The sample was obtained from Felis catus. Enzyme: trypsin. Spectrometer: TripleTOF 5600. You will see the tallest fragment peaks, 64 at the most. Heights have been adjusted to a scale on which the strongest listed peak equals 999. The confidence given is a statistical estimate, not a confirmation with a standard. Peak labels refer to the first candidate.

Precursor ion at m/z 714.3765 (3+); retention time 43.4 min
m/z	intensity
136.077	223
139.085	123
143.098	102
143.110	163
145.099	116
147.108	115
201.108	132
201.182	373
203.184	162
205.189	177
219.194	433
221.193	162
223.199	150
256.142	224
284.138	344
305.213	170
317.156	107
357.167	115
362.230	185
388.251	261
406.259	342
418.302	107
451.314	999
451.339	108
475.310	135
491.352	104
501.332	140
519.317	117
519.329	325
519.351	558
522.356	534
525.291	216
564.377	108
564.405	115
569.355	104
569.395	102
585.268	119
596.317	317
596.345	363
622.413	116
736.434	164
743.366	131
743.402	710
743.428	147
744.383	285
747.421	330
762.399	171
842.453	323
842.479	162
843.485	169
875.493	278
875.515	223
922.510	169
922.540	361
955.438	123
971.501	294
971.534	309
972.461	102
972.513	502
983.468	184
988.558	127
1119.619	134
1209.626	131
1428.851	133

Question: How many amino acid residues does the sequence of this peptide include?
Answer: 14 residues in total.

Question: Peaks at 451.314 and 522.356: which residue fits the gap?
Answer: For a gap of 71.042, the match is alanine (A), with residue mass 71.037.

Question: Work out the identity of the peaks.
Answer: y1+ +K[iTRAQ8plex] at 451.314; y2+ +A at 522.356; b1+ +[iTRAQ8plex]-G at 362.230; b2+ +Y at 525.291; b3+ +A at 596.345; b4+ +F at 743.402; b5+ +V at 842.479; b6+ +E at 971.501; imm. Y at 136.077; whole tag at 305.213; b5+ 13C at 843.485

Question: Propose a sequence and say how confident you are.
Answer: [iTRAQ8plex]-GYAFVEFASEDVAK[iTRAQ8plex]
Assignment confidence: very high, 99%